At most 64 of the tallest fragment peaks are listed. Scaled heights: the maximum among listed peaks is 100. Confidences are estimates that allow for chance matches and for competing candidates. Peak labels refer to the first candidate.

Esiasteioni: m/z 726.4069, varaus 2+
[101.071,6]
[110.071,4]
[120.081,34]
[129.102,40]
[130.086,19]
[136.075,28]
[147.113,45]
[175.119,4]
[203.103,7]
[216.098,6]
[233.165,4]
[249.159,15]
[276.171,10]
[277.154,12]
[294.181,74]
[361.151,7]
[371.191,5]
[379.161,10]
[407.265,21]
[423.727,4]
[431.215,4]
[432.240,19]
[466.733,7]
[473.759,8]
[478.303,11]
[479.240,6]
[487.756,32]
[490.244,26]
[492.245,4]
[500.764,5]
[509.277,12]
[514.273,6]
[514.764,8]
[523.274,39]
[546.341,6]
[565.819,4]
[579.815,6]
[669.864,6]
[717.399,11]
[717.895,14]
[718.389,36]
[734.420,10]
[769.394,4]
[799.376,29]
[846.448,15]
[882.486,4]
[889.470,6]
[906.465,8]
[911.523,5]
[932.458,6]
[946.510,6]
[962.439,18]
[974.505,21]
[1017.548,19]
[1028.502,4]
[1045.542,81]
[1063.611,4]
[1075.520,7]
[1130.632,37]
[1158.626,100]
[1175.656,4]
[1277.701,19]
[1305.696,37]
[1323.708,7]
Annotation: 101.071 -> Q immonium | 120.081 -> F immonium | 129.102 -> y1-H2O | 130.086 -> y1-NH3 | 136.075 -> Y immonium | 147.113 -> y1 | 249.159 -> a2 | 276.171 -> y2-H2O | 277.154 -> b2 | 294.181 -> y2 | 407.265 -> y3 | 423.727 -> b7^2 | 478.303 -> y4 | 479.240 -> b8-NH3^2 | 487.756 -> b8^2 | 514.273 -> b9-H2O^2 | 514.764 -> b9-NH3^2 | 523.274 -> b9^2 | 546.341 -> b4 | 579.815 -> b10^2 | 669.864 -> y11^2 | 717.399 -> parent-H2O^2 | 717.895 -> parent-NH3^2 | 718.389 -> b6 | 734.420 -> y6 | 846.448 -> b7 | 906.465 -> y8 | 946.510 -> a8 | 974.505 -> b8 | 1017.548 -> a9 | 1045.542 -> b9 | 1130.632 -> a10 | 1158.626 -> b10 | 1175.656 -> y10 | 1277.701 -> a11 | 1305.696 -> b11
Ranked matches:
1) LYLRGDQQALFK (99%)
Modifications: none
Formula: C67H106N18O18
Precursor mass error: +4.1 ppm
Backbone bonds with an ion: 9 of 11
Organism: Akkermansia muciniphila
Precursor neutral mass: 1450.799 Da
Residues the ladder does not order: L3-R4, G5-D6
Probable co-eluting peptide: NTYIYPPDPSMR, charge 2, m/z 727.34; its peaks: 175.119 -> y1 | 216.098 -> b2 | 379.161 -> b3 | 490.244 -> y4 | 492.245 -> b4 | 799.376 -> y7 | 962.439 -> y8 | 1075.520 -> y9

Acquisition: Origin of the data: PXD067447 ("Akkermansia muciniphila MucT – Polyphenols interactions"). The sample comes from Akkermansia muciniphila ATCC BAA-835. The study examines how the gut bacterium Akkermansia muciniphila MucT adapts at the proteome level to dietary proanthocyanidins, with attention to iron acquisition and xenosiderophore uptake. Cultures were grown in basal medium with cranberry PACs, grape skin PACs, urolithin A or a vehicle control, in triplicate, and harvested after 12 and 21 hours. Experimental condition: strain: MucT (ATCC BAA-835); material: cells; medium: basal medium; treatment: vehicle control; time: 21 h. The digest was prepared with trypsin. How were the spectra acquired? On Orbitrap Exploris 480, using HCD.